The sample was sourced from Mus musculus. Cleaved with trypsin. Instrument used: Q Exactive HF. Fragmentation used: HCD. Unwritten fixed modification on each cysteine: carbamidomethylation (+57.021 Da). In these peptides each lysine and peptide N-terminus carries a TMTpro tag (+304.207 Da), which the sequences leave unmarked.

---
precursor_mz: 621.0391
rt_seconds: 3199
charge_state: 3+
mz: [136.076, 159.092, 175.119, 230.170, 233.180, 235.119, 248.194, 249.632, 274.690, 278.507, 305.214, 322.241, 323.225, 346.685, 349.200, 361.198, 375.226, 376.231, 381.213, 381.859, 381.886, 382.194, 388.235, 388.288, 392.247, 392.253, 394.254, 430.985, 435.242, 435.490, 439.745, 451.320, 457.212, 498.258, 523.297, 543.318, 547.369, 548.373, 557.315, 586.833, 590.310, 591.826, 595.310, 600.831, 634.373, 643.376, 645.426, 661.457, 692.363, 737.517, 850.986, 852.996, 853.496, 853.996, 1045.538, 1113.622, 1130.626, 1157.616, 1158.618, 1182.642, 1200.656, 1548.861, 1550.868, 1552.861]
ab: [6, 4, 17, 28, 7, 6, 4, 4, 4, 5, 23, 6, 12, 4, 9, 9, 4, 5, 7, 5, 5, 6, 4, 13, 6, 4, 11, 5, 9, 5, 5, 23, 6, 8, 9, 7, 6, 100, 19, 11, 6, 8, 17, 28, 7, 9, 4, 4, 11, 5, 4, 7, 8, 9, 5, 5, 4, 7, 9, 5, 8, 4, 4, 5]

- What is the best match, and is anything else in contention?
  KCSESIPK
Estimated confidence: 0.98

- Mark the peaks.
  451.320,y1
548.373,y2
274.690,y2^2
661.457,y3
737.517,b1
1113.622,b4
557.315,b4^2
1200.656,b5
600.831,b5^2
1182.642,b5-18
591.826,b5-18^2
305.214,intact tag

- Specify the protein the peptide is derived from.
  Poly [ADP-ribose] polymerase 1 (Parp1, P11103), residues 23 to 30.